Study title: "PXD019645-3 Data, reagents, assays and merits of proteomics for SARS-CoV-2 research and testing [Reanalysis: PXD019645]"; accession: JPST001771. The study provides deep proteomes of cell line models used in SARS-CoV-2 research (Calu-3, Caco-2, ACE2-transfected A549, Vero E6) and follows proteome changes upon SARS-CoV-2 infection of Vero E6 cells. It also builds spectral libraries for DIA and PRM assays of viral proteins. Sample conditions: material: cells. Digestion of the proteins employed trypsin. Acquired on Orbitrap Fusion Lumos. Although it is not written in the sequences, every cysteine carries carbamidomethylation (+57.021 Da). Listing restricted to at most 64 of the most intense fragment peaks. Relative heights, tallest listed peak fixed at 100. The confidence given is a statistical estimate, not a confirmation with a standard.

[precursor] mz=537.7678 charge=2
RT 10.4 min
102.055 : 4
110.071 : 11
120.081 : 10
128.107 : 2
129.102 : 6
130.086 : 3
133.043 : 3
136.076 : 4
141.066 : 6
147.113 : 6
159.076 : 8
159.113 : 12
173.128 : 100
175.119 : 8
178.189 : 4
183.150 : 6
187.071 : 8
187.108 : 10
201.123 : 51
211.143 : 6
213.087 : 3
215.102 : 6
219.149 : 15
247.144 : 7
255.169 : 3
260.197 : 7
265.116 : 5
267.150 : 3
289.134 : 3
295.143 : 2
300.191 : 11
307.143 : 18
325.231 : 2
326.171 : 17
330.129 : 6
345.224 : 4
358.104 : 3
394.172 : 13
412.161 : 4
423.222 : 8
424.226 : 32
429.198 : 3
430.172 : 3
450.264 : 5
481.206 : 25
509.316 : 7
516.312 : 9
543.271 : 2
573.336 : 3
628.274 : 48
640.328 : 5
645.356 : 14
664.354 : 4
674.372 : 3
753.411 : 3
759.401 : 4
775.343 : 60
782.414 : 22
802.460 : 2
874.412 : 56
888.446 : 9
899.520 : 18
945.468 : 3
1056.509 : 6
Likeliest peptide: SIVFFSSCK (confident)
Mods: only the fixed ones; Formula: C49H75N11O14S; Monoisotopic mass: 1073.5216 Da; Intensity explained: 59%; Order not fixed by the main ion series: S1-I2
Peak identities: immonium F 120.081, y1-H2O 129.102, y1-NH3 130.086, immonium C(cam) 133.043, y1 147.113, a2 173.128, b2 201.123, VF-CO internal 219.149, VF internal 247.144, FF-CO internal 267.150, y2-H2O 289.134, FF internal 295.143, b3 300.191, y2 307.143, y3 394.172, y7-NH3 2+ 429.198, y4 481.206, y5 628.274, y6 775.343, y7 874.412